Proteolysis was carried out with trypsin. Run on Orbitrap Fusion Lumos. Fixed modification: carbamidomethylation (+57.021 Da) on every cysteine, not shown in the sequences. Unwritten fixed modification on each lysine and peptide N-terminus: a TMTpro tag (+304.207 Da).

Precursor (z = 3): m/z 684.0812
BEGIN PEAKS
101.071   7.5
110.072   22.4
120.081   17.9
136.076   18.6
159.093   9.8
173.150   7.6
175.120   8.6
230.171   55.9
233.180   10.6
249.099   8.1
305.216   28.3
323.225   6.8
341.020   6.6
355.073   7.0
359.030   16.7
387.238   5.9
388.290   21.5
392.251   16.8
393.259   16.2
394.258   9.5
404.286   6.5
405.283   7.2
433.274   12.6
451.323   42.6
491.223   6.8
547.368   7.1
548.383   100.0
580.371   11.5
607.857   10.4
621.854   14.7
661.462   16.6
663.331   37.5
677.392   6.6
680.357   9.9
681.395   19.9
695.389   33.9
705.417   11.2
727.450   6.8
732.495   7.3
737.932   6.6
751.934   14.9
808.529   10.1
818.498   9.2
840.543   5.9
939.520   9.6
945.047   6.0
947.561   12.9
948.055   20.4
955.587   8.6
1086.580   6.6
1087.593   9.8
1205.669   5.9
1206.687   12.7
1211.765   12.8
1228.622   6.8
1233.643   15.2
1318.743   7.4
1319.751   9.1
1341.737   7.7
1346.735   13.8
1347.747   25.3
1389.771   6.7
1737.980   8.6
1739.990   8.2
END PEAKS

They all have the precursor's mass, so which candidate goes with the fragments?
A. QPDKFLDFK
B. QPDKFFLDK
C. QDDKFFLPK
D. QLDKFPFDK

C = QDDKFFLPK.

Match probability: 99%
Fragment annotation: y(2) = 548.383, y(1) = 451.323, b(3) = 663.331, b(6)^2 = 695.389, cleaved tag = 305.216, imm(F) = 120.081, y(3) = 661.462, b(7)^2 = 751.934, b(5)^2 = 621.854, b(1) = 433.274, y(4) = 808.529, y(5) = 955.587, imm(Q) = 101.071, a(1) = 405.283, int. KFF = 727.450, b(6) = 1389.771